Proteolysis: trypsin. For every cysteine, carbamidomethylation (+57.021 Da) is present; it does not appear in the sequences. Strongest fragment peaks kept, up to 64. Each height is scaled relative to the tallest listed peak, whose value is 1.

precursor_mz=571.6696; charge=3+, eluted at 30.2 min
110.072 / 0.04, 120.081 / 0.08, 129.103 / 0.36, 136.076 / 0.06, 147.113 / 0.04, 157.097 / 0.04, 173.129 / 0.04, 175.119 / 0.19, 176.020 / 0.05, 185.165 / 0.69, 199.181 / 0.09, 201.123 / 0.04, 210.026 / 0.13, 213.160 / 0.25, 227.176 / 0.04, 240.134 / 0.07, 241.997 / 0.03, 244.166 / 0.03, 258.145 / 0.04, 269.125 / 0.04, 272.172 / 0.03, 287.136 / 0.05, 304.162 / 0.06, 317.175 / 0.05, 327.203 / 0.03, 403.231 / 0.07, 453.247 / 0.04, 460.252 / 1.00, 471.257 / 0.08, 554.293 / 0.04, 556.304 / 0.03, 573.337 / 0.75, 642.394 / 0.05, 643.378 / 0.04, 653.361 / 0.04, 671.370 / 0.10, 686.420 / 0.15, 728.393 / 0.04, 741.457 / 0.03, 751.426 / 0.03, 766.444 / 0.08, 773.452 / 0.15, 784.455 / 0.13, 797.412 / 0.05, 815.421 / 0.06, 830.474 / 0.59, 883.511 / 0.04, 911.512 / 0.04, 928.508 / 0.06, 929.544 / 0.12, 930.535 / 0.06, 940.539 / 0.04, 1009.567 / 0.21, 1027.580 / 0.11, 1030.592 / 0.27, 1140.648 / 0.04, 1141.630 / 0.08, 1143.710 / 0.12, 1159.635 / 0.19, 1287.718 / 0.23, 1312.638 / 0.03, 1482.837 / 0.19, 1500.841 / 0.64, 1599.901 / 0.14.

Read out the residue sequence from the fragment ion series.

For precursor m/z 571.6696 and charge 3+: neutral mass 1711.987 Da.

y ions read from the C-terminal end; the starting point is water plus a proton (19.018):
y1 175.119: +156.101 = R
y2 304.162: +129.043 = E
y3 403.231: +99.069 = V
y4 460.252: +57.021 = G
y5 573.337: +113.085 = L/I
y6 686.420: +113.083 = L/I
y7 773.452: +87.032 = S
y8 830.474: +57.022 = G
y9 929.544: +99.070 = V
y10 1030.592: +101.048 = T
y11 1159.635: +129.043 = E
y12 1287.718: +128.083 = K
y(n) 1500.841: +213.123 = tentatively G + R, or N + V, order unknown
y(n) 1599.901: +99.060 = V
Beyond the last y ion, up to the whole peptide (MH+): 113.09 = L/I

In the b series, reading runs from the N-terminus and begins at a proton (1.007):
b2 213.160: +212.153 = tentatively L/I + V, order unknown
b(n) 327.203: +114.043 = a gap consistent with N, or G + G
b(n) 784.455: +457.252 = a gap of unknown composition
b(n) 940.539: +156.084 = tentatively R, or G + V, order unknown
b(n) 1027.580: +87.041 = S

Joining the ladders at b 327.203 and y 1287.718: 99.08 = V

The steps fix LV(114.043 Da)VKETVGSLLGVER, where a mass stands for residues that they leave open. Each L may be isoleucine.

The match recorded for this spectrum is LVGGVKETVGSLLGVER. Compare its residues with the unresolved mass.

114.043 = GG (calculated 114.043)
Whole peptide: calculated 1711.983 Da, measured 1711.987.

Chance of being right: 0.99
Interpreted peaks: 129.103 = internal VG-28; 157.097 = internal VG; 173.129 = internal TV-28; 175.119 = y1; 185.165 = a2; 199.181 = internal LL-28; 201.123 = internal TV; 213.160 = b2; 227.176 = internal LL; 240.134 = internal KE-18; 258.145 = internal KE; 287.136 = y2-17; 304.162 = y2; 327.203 = b4; 403.231 = y3; 460.252 = y4; 556.304 = y5-17; 573.337 = y5; 686.420 = y6; 766.444 = b8-18; 773.452 = y7; 784.455 = b8; 830.474 = y8; 929.544 = y9; 940.539 = b10; 1009.567 = b11-18; 1027.580 = b11; 1030.592 = y10; 1141.630 = y11-18; 1159.635 = y11; 1287.718 = y12; 1482.837 = y15-18; 1500.841 = y15; 1599.901 = y16